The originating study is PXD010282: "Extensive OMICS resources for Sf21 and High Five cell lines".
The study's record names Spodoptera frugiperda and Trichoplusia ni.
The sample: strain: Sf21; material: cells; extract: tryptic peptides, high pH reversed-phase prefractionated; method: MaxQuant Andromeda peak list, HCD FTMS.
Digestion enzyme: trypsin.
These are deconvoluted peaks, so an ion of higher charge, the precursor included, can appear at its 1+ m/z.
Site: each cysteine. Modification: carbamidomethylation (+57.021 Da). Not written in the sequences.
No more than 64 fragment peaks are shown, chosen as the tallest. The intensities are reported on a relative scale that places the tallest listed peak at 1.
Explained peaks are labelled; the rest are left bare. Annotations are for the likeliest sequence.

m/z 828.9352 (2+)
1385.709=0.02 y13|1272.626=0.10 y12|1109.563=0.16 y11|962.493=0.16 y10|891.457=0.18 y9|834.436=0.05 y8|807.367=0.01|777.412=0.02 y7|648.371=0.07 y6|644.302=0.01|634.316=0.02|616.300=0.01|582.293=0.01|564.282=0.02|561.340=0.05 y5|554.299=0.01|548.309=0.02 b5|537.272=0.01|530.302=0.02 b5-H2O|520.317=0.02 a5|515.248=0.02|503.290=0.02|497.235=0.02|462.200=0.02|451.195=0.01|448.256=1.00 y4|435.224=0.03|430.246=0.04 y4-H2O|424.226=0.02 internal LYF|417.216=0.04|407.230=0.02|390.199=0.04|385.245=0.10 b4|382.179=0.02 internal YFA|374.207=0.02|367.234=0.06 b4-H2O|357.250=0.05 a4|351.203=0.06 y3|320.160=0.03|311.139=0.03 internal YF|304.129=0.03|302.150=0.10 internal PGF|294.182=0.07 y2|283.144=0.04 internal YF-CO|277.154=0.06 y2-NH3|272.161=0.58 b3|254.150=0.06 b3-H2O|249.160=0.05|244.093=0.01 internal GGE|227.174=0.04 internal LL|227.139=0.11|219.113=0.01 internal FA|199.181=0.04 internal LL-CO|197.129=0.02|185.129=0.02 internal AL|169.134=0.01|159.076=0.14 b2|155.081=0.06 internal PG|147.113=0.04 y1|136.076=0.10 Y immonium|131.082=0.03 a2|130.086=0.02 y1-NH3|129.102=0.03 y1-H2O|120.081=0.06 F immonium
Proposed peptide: SALLYFAGGESLPGFK (confident, 99%)
Mods: none; Monoisotopic mass: 1655.8559 Da; Precursor mass error: -0.0 ppm; Observed mass: 1655.856 Da; Residues whose order the peaks leave open: S1-A2